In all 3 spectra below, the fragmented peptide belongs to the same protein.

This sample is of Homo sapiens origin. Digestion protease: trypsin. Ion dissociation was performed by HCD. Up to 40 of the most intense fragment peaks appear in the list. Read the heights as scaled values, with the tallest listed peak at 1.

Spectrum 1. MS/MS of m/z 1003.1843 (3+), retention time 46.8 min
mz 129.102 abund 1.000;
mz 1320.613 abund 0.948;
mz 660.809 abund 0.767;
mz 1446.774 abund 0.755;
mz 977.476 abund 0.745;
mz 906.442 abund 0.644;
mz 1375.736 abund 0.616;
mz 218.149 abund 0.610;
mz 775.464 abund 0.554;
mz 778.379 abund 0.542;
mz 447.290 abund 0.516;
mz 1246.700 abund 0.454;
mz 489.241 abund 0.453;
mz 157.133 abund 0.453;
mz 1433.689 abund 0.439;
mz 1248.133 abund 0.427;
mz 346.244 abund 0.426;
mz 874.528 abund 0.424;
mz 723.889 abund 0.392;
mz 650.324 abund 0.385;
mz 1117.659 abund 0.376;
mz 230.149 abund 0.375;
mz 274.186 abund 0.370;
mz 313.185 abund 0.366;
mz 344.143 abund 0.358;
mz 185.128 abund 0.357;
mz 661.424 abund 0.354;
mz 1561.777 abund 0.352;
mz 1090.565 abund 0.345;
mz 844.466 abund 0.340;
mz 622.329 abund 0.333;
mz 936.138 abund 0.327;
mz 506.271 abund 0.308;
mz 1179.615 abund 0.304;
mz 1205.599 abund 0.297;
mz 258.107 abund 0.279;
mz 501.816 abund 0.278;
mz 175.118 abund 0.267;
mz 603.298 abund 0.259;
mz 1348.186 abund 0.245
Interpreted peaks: y2 (218.15), y3 (346.24), y4 (447.29), y6 (661.42), y7 (775.46), y8 (874.53), y9 2+ (501.82), y10 (1117.66), y11 (1246.70), y12 (1375.74), y13 (1446.77), y13 2+ (723.89), y15 2+ (844.47), y21 2+ (1179.62), y22 2+ (1248.13), y24 2+ (1348.19), b2 (185.13), b3 (313.19), b6 (650.32), b7 (778.38), b8 (906.44), b9 (977.48), b9 2+ (489.24), b10 (1090.57), b11 (1205.60), b11 2+ (603.30), b12 (1320.61), b12 2+ (660.81), b13 (1433.69), b14 (1561.78), y1-H2O (129.10), a2 (157.13), a6 (622.33), int(TK) (230.15), int(QE) (258.11), int(LDD) (344.14)
Best candidate: ALQEAHQQALDDLQAEEDKVNTLTKAK
Reliability: 99%

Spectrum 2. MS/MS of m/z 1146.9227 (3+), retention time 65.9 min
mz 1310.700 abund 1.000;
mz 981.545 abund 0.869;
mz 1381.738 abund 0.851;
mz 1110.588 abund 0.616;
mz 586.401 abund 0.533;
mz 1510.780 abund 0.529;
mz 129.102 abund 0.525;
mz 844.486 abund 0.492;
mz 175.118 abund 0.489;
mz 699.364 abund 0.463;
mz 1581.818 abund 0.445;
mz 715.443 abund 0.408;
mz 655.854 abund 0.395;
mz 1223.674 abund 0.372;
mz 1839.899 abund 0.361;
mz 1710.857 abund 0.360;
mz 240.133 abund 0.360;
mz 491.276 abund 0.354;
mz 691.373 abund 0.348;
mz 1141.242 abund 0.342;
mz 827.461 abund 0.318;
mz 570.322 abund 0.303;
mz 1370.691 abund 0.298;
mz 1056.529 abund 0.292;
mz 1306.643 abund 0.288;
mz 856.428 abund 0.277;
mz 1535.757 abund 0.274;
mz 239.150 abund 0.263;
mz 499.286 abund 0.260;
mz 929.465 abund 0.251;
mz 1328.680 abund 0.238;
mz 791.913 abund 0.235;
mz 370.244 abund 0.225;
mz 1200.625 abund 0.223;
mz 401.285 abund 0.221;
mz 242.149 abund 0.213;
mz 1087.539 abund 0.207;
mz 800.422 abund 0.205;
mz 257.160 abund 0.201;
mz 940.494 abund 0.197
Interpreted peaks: y1 (175.12), y3 (401.29), y5 (586.40), y6 (715.44), y7 (844.49), y8 (981.55), y8 2+ (491.28), y9 (1110.59), y10 (1223.67), y11 (1310.70), y11 2+ (655.85), y12 (1381.74), y12 2+ (691.37), y13 (1510.78), y14 (1581.82), y15 (1710.86), y16 (1839.90), y23 2+ (1306.64), y24 2+ (1370.69), b2 (257.16), b3 (370.24), b4 (499.29), b5 (570.32), b6 (699.36), b7 (827.46), b9 (1087.54), b10 (1200.63), b11 (1328.68), b14 2+ (800.42), b16 2+ (929.47), b2-H2O (239.15), b2-NH3 (240.13), b8-H2O (940.49), b14-NH3 2+ (791.91), b15-NH3 2+ (856.43), precursor-NH3 3+ (1141.24), int(QL) (242.15)
Best candidate: KQLEAEKMELQSALEEAEASLEHEEGKILR
Reliability: 99%

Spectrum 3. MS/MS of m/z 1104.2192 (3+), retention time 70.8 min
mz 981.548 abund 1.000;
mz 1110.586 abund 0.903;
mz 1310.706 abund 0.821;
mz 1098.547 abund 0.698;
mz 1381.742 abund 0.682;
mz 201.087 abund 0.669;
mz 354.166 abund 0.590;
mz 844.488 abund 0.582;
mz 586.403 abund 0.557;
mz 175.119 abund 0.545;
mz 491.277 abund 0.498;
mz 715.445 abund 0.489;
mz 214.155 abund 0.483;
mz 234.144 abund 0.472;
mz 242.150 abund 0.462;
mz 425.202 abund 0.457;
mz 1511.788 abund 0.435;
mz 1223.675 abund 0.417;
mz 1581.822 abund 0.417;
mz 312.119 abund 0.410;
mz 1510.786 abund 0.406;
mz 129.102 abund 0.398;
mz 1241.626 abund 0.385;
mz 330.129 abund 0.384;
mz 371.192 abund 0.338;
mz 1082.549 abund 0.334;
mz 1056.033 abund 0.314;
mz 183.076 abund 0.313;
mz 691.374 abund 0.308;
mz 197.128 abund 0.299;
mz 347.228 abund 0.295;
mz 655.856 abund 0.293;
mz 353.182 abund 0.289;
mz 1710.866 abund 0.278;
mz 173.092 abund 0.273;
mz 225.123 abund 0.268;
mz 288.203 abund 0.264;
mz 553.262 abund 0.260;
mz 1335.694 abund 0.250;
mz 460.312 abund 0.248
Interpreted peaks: y1 (175.12), y2 (288.20), y5 (586.40), y6 (715.45), y7 (844.49), y8 (981.55), y8 2+ (491.28), y9 (1110.59), y10 (1223.68), y11 (1310.71), y11 2+ (655.86), y12 (1381.74), y12 2+ (691.37), y13 (1510.79), y14 (1581.82), y15 (1710.87), y19 2+ (1056.03), b2 (242.15), b3 (371.19), b2-NH3 (225.12), b3-H2O (353.18), b3-NH3 (354.17), b4-NH3 (425.20), b5-H2O (553.26), a2 (214.16), precursor-NH3 3+ (1098.55), int(EA-CO) (173.09), int(EA-H2O) (183.08), int(EA) (201.09), int(EAE-H2O) (312.12), int(EAE) (330.13), y13 13C (1511.79)
Best candidate: QLEAEKMELQSALEEAEASLEHEEGKILR
Reliability: 99%

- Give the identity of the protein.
  Myosin-7 (MYH7, P12883).